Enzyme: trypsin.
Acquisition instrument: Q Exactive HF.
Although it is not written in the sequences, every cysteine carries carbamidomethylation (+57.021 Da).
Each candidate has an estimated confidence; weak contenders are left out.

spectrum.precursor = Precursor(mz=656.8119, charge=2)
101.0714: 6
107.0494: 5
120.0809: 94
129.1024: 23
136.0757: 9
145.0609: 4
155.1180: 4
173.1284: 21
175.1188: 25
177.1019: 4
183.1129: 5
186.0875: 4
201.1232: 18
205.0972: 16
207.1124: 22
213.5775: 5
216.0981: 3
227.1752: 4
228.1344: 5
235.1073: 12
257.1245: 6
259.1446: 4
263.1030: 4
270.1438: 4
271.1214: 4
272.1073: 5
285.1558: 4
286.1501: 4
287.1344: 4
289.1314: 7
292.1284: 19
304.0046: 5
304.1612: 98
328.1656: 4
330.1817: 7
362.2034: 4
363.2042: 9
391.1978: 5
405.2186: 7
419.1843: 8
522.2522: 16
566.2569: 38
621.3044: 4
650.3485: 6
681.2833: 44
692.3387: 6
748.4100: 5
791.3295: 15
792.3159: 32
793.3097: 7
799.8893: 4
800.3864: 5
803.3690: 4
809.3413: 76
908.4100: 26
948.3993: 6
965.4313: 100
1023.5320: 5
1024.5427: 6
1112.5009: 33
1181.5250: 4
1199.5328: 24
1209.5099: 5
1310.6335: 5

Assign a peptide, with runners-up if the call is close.
LSFGVQDFDER
ID confidence: 99%

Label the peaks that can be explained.
175.1188: y1
304.1612: y2
419.1843: y3
566.2569: y4
681.2833: y5
809.3413: y6
908.4100: y7
965.4313: y8
1112.5009: y9
1199.5328: y10
201.1232: b2
286.1501: y2-H2O
287.1344: y2-NH3
791.3295: y6-H2O
792.3159: y6-NH3
948.3993: y8-NH3
1181.5250: y10-H2O
183.1129: b2-H2O
330.1817: b3-H2O
173.1284: a2
177.1019: int(FG-CO)
205.0972: int(FG)
207.1124: int(SF-CO)
228.1344: int(VQ)
235.1073: int(SF)
263.1030: int(DF)
285.1558: int(GVQ)
292.1284: int(SFG)
391.1978: int(SFGV)
101.0714: imm(Q)
120.0809: imm(F)

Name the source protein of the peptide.
Coproporphyrinogen-III oxidase (hemN_1, A0AAI8QFA6), residues 168 to 178.

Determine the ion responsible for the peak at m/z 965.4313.
It is y8 at m/z 965.4313: the last 8 residues (GVQDFDER), charge 1+.